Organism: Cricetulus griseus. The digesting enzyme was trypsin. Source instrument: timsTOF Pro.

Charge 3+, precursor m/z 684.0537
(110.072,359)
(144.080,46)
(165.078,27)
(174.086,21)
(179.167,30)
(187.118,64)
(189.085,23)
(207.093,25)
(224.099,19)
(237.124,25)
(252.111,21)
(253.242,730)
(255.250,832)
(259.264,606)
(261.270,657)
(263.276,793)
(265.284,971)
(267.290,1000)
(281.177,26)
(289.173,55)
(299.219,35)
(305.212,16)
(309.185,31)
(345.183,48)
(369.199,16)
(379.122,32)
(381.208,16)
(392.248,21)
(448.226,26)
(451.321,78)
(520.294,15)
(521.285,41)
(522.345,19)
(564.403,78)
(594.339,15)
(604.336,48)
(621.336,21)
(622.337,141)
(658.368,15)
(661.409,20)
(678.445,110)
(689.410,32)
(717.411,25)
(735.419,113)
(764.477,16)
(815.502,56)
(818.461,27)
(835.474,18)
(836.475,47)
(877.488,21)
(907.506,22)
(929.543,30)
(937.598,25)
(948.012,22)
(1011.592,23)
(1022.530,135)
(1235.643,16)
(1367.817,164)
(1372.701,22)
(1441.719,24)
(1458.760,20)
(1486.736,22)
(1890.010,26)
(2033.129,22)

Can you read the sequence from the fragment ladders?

The precursor, m/z 684.0537 with charge state 3+, has neutral mass 2049.139 Da.

y-ion ladder, read starting at the C-terminus, from H2O plus a proton (19.018):
y1 451.321: +432.303 = K(+304.21)
y2 564.403: +113.082 = L/I
y3 678.445: +114.042 = N
y4 815.502: +137.057 = H
y5 929.543: +114.041 = N
Step from the final y ion to the whole peptide (MH+): 1120.60 = an unassigned stretch

b series, reading in from the N-terminus, initial value a proton (1.007):
b1 392.248: +391.241 = S with the terminal +304.21
b2 521.285: +129.037 = E
b3 622.337: +101.052 = T
b4 735.419: +113.082 = L/I
b5 836.475: +101.056 = T
b6 907.506: +71.031 = A
b7 1022.530: +115.024 = D
b9 1235.643: +213.113 = a gap that fits G + R, or N + V (order open)
b10 1372.701: +137.058 = H
b11 1486.736: +114.035 = N
Going from the last b ion to the whole peptide (MH+ minus water): 545.40 = a gap that fits K(+304.21) + L/I (order open)

The complement of y 929.543 lies 99.08 from b 1022.530: V

[+304.2071]-SETITADVNHNLK[+304.2071] is the matched peptide, and its calculated mass is 2049.135 Da. The steps do not tell L from I, so the letters chosen there are not shown by the ladders.

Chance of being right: 0.99
Interpreted peaks:
- imm H, 110.072
- cleaved tag, 305.212
- b1, 392.248
- y1, 451.321
- b2, 521.285
- y2, 564.403
- a3, 594.339
- b3, 622.337
- y9++, 658.368
- y3, 678.445
- b4-H2O, 717.411
- b4, 735.419
- y4, 815.502
- b5-H2O, 818.461
- b5, 836.475
- b6, 907.506
- y5, 929.543
- y6-NH3, 1011.592
- b7, 1022.530
- b9, 1235.643
- b10, 1372.701
- b11, 1486.736